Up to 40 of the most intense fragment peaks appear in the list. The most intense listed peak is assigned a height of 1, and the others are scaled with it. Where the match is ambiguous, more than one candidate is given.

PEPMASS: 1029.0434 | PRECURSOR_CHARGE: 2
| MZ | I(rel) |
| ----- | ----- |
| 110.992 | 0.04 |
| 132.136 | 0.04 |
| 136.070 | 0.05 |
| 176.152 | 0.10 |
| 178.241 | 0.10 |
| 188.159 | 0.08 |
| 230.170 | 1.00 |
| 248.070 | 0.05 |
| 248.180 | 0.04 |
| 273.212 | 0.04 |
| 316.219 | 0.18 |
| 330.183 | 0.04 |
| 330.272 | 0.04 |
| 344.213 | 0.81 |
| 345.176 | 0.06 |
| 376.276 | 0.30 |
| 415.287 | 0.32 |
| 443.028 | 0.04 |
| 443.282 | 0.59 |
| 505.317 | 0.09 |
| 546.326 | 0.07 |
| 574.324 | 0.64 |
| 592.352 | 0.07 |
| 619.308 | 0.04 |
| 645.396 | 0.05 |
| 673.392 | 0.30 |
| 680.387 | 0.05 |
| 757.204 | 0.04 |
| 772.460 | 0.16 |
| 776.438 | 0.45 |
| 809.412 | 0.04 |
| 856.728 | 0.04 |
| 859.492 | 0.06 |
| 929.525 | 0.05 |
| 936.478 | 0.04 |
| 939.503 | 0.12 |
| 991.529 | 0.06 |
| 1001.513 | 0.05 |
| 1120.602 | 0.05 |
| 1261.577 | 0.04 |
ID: (tmt)-NVMVVSC(cam)VYPSSEK(tmt), confident
Precursor error: -0.8 ppm; Share of listed intensity explained: 83%; Bonds covered: 11 of 13; Source protein: Serine/threonine-protein phosphatase 4 regulatory subunit 2 (PPP4R2, Q9NY27); Residues: 128-141; Species: Homo sapiens; Order not shown by the fragments: C7-V8, P10-S11
Peak annotations: y1 376.276, y2 505.317, y3 592.352, y5 776.438, y6 939.503, b1 344.213, b2 443.282, b3 574.324, b4 673.392, b5 772.460, b6 859.492, b7-H2O 1001.513, a1 316.219, a2 415.287, a3 546.326, a4 645.396, int. SC(cam) 248.070, int. VMV 330.183, tag ion 230.170

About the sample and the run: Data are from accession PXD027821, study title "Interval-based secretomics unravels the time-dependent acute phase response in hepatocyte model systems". Species sampled: Homo sapiens. Sample conditions: material: secretome (cell culture supernatant). The digest was prepared with trypsin. Spectra from Q Exactive.